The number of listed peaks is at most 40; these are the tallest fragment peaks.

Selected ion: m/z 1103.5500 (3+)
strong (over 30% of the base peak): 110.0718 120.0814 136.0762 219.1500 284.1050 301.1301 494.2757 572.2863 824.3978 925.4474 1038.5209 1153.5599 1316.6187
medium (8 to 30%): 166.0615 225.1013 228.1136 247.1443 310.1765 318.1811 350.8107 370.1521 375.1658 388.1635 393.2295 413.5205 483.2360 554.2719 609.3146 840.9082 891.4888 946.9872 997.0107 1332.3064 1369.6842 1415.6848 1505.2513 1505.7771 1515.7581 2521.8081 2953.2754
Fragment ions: imm(H) (110.07), imm(F) (120.08), imm(Y) (136.08), HS internal (225.10), b2 (301.13), b3-H2O (370.15), b3 (388.16), y3 (393.23), b4-H2O (483.24), y4 (494.28), b5-H2O (554.27), b5 (572.29), y5 (609.31), y7 (824.40), b15 2+ (840.91), y8 (925.45), b17 2+ (946.99), y9 (1038.52), y10 (1153.56), y11 (1316.62), y12 (1415.68)
Call: YHSLAPMYYRGAQAAIVVYDITNTDTFAR at M+1 (prob. 0.90)
Mods: none
Calculated monoisotopic mass: 3306.6132 Da
Matched intensity: 70%
Cleavages seen: 13 of 28
Source protein: Ras-related protein Rab-5C (RAB5C, P51148)
Protein positions: 83-111
Taxon: Homo sapiens
Precursor neutral mass: 3307.628 Da (M+1 peak)

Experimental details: The sample analysed here came from Homo sapiens. The digesting enzyme was trypsin. Dissociation method: HCD.